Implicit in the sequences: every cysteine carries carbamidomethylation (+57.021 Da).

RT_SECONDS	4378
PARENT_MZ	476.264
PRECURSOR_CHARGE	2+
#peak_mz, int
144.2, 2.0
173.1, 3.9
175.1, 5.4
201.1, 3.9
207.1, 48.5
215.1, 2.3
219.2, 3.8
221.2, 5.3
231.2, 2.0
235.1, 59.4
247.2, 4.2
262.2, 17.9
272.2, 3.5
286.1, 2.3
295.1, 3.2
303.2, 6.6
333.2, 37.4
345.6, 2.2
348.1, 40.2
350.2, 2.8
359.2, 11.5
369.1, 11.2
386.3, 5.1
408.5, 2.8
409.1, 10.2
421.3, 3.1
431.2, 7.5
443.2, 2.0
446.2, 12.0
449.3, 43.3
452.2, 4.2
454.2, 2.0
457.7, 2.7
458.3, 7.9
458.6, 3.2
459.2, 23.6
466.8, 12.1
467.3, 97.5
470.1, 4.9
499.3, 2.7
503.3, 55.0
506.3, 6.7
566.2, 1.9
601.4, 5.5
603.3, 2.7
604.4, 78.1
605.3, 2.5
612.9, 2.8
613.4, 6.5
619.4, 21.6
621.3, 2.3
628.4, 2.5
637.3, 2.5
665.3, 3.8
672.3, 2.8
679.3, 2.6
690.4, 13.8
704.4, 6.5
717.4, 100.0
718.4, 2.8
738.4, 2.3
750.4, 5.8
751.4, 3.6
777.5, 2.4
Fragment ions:
ion	m/z
y1 +R	175.1
y2 +S	262.2
y3 +A	333.2
y4 +I	446.2
y5 +G	503.3
y6 +T	604.4
y7 +L	717.4
y7(2+)	359.2
b2 +SF	235.1
b3 +L	348.1
b4 +T	449.3
b5 +G	506.3
b6 +I	619.4
b7 +A	690.4
b8 +S	777.5
b4-H2O	431.2
b6-H2O	601.4
b7-H2O	672.3
a2	207.1
a4	421.3
precursor-H2O(2+)	467.3
y6 isotope	605.3
y7 isotope	718.4
Sequence: SFLTGIASR
ID confidence: confident
Alternatives: none
PTMs: none
Molecular formula: C42H70N12O13
Theoretical neutral mass: 950.5185 Da
Explained intensity: 78%
Cleavages seen: 7 of 8
From protein: SURP motif domain-containing protein (AB1Y20_019295, A0AB34JRE1)
Order not shown by the fragments: S1-F2

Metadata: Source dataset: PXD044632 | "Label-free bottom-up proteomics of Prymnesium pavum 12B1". Biological source: Prymnesium parvum. The sample: strain: 12B1; material: lyophilized cell pellet; extract: tryptic peptides (urea/SDS lysate). Enzyme used for proteolysis: trypsin. Mass spectrometer: Orbitrap Fusion. Fragmentation method: CID. Fragment tolerance: 0.5 m/z.